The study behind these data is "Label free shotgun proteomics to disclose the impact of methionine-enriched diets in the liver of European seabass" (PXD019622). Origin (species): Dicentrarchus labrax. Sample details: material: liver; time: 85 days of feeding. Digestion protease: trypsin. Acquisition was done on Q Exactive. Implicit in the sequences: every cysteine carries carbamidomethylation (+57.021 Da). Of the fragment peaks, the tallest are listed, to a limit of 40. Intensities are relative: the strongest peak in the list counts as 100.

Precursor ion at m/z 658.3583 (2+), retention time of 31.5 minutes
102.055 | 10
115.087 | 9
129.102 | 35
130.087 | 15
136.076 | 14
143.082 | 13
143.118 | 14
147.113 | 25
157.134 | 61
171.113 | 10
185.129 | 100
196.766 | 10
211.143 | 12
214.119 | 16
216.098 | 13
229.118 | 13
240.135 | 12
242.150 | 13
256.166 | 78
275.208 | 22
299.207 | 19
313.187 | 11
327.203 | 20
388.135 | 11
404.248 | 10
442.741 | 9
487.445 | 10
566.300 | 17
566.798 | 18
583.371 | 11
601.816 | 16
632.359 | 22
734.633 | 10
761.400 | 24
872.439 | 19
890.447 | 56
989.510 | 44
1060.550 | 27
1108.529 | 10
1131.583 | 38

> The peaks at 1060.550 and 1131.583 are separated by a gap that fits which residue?
The interval measures 71.033 and matches alanine (A), residue mass 71.037.

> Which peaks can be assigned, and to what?
b2 185.129; b3 256.166; a2 157.134; y7 890.447; y8 989.510; y10 1131.583; y1-H2O 129.102; y9 1060.550; y1 147.113; y6 761.400; y2 275.208; y5 632.359; b4 327.203; a4 299.207; y7-H2O 872.439; y10^2+ 13C 566.798; y10^2+ 566.300; int AAA 214.119; y11^2+ 601.816; y1-NH3 130.087; int AV-CO 143.118; int AA 143.082; int AAV 242.150; int VE 229.118; int AAAV 313.187; int EEE 388.135; y3 404.248; int AV 171.113; immonium E 102.055; int AA-CO 115.087

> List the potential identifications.
LAAAVEEEVEKK
Assignment confidence: confident
Alternatives: none found

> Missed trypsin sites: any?
The peptide has 1, after K11.

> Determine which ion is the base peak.
What appears at m/z 185.129 is b2, namely the first 2 residues (LA), charge 1+.

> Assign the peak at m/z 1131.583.
The ion observed at m/z 1131.583 is y10. It represents the last 10 residues (AAVEEEVEKK), charge 1+.